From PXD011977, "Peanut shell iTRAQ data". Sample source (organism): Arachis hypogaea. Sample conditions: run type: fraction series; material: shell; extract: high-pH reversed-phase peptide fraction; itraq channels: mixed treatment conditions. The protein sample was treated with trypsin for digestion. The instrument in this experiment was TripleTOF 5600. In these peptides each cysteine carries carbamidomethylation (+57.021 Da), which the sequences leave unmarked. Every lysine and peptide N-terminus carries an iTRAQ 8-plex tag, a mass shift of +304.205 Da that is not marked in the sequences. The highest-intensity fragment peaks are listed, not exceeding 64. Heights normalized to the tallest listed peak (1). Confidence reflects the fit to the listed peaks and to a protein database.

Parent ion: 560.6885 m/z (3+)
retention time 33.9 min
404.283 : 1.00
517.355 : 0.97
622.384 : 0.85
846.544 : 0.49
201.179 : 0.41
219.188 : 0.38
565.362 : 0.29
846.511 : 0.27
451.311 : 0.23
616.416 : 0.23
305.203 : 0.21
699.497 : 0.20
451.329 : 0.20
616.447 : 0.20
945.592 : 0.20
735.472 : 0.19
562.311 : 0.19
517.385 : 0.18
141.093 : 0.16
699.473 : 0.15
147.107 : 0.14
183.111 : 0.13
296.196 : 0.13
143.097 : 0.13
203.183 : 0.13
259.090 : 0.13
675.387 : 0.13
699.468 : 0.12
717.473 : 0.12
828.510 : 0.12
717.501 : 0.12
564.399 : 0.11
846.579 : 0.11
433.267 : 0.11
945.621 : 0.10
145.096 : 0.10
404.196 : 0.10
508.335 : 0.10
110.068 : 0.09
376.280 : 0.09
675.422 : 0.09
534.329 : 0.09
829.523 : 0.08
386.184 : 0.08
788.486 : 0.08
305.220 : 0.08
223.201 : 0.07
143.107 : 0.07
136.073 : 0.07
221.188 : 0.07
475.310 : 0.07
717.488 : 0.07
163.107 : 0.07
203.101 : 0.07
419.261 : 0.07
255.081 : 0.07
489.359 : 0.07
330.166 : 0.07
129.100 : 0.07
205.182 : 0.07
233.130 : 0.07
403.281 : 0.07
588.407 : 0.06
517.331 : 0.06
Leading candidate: VIVTEVLGGGK, 99%
Elemental formula: C62[13C]14H134N18[15N]2O21 | Monoisotopic mass: 1679.0443 Da | Precursor error: -0.4 ppm | Share of listed intensity explained: 42% | Bond coverage: 9 of 10 | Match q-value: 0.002 | Measured neutral mass: 1679.044 Da | Order not fixed by the main ion series: V3-T4
Peak identities:
404.283 : 1.00 b1
517.355 : 0.97 b2
622.384 : 0.85 y4
846.544 : 0.49 ?
201.179 : 0.41 ?
219.188 : 0.38 ?
565.362 : 0.29 y3
846.511 : 0.27 b5
451.311 : 0.23 y1
616.416 : 0.23 ?
305.203 : 0.21 ?
699.497 : 0.20 ?
451.329 : 0.20 ?
616.447 : 0.20 ?
945.592 : 0.20 b6
735.472 : 0.19 y5
562.311 : 0.19 ?
517.385 : 0.18 ?
141.093 : 0.16 ?
699.473 : 0.15 b4-18
147.107 : 0.14 ?
183.111 : 0.13 ?
296.196 : 0.13 ?
143.097 : 0.13 ?
203.183 : 0.13 ?
259.090 : 0.13 ?
675.387 : 0.13 ?
699.468 : 0.12 ?
717.473 : 0.12 ?
828.510 : 0.12 b5-18
717.501 : 0.12 ?
564.399 : 0.11 ?
846.579 : 0.11 ?
433.267 : 0.11 ?
945.621 : 0.10 ?
145.096 : 0.10 ?
404.196 : 0.10 ?
508.335 : 0.10 y2
110.068 : 0.09 ?
376.280 : 0.09 a1
675.422 : 0.09 ?
534.329 : 0.09 ?
829.523 : 0.08 ?
386.184 : 0.08 ?
788.486 : 0.08 ?
305.220 : 0.08 ?
223.201 : 0.07 ?
143.107 : 0.07 ?
136.073 : 0.07 ?
221.188 : 0.07 ?
475.310 : 0.07 ?
717.488 : 0.07 b4
163.107 : 0.07 ?
203.101 : 0.07 ?
419.261 : 0.07 ?
255.081 : 0.07 ?
489.359 : 0.07 ?
330.166 : 0.07 int(VTE)
129.100 : 0.07 ?
205.182 : 0.07 ?
233.130 : 0.07 ?
403.281 : 0.07 ?
588.407 : 0.06 ?
517.331 : 0.06 ?